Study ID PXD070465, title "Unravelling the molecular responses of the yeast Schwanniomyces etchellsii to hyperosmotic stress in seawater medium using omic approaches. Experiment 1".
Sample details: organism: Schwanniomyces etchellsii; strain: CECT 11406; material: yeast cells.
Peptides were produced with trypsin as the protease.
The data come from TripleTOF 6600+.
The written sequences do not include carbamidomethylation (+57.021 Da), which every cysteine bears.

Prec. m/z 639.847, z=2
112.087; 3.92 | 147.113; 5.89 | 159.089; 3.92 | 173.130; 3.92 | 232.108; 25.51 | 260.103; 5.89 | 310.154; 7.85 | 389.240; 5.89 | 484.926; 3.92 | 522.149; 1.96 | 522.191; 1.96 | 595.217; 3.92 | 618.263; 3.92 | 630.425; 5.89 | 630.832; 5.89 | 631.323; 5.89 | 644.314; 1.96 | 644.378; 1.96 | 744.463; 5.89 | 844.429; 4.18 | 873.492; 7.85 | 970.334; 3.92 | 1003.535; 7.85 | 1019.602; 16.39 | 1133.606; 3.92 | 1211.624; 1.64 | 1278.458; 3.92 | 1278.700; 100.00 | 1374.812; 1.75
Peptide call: CVFQNLKLEK (prob. 99%)
Modified residues: only the fixed ones | Chemical formula: C57H95N15O16S | Bonds covered: 6 of 9 | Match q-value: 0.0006 | Stretches of unproven order: C1-V2, F3-Q4, L6-K7
Matched peaks:
147.11: y1
232.11: a2
260.10: b2
389.24: y3
630.43: y5
630.83: prec-H2O²⁺
631.32: prec-NH3²⁺
744.46: y6
1003.54: b8
1019.60: y8